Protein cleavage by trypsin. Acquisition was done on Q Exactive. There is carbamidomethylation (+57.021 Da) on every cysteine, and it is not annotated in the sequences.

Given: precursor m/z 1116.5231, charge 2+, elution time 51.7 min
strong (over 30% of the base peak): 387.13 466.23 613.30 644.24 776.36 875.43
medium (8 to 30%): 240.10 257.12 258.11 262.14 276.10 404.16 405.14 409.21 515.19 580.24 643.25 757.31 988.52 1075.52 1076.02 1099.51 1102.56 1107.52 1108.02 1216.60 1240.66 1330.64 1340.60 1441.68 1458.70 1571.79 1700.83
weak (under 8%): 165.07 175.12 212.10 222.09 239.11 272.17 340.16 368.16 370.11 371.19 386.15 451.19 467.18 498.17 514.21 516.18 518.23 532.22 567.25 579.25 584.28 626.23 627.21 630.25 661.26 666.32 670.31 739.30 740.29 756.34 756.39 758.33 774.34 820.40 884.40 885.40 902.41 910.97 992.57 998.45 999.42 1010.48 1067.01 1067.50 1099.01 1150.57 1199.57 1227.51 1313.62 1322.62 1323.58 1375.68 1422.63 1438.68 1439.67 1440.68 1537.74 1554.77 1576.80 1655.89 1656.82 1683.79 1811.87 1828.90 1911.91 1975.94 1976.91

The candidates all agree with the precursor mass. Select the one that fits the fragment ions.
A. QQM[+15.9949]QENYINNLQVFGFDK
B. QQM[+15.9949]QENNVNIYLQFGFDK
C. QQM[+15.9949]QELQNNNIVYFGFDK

Answer: C (QQM[+15.9949]QELQNNNIVYFGFDK).

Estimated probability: 99%
Ion assignments:
239.11: b2-18
240.10: b2-17
257.12: b2
258.11: internal QE
262.14: y2
276.10: internal QM[+15.9949]
340.16: b3-64
368.16: internal YFG
371.19: internal QEL
386.15: b3-18
387.13: b3-17
404.16: b3
405.14: internal M[+15.9949]QE
409.21: y3
466.23: y4
514.21: b4-18
515.19: b4-17
518.23: internal M[+15.9949]QEL
532.22: b4
613.30: y5
643.25: b5-18
644.24: b5-17
661.26: b5
756.34: b6-18
757.31: b6-17
758.33: b6-17 13C
774.34: b6
776.36: y6
875.43: y7
884.40: b7-18
902.41: b7
988.52: y8
999.42: b8-17
1102.56: y9
1107.52: prec-18^2
1108.02: prec-17^2
1199.57: y10-17
1216.60: y10
1227.51: b10-17
1313.62: y11-17
1330.64: y11
1340.60: b11-17
1438.68: b12-18
1439.67: b12-18 13C
1440.68: b12-18 13C2
1441.68: y12-17
1458.70: y12
1554.77: y13-17
1571.79: y13
1683.79: y14-17
1700.83: y14
1811.87: y15-17
1828.90: y15
1911.91: y16-64